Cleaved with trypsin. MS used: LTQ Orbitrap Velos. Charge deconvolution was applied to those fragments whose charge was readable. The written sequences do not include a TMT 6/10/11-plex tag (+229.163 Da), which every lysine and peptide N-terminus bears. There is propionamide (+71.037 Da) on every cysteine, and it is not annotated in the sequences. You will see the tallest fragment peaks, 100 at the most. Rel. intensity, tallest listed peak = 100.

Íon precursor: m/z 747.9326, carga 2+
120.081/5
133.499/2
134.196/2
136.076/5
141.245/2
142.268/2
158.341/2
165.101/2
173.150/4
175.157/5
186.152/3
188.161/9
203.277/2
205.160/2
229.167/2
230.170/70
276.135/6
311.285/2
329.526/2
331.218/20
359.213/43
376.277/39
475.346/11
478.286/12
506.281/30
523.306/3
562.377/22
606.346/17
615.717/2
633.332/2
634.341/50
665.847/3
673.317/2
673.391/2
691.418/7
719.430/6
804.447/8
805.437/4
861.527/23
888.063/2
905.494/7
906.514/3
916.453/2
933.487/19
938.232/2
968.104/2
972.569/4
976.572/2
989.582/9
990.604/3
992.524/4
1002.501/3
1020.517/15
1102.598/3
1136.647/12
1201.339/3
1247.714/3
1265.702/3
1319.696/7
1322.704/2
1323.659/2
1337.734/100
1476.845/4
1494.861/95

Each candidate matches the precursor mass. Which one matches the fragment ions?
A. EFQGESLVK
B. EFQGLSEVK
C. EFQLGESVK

EFQLGESVK, option C.

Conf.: confident, 99%
What each peak is: 1494.86 parent+, 230.17 tag ion, 634.34 b3+, 359.21 b1+, 376.28 y1+, 506.28 b2+, 861.53 y6+, 562.38 y3+, 331.22 a1+, 933.49 b6+, 606.35 a3+, 1020.52 b7+, 1136.65 y8+, 478.29 a2+, 475.35 y2+, 989.58 y7+, 804.45 b5+, 691.42 y4+, 905.49 a6+, 276.14 internal FQ, 120.08 F immonium, 992.52 a7+, 972.57 y7-NH3+, 1002.50 b7-H2O+, 916.45 b6-NH3+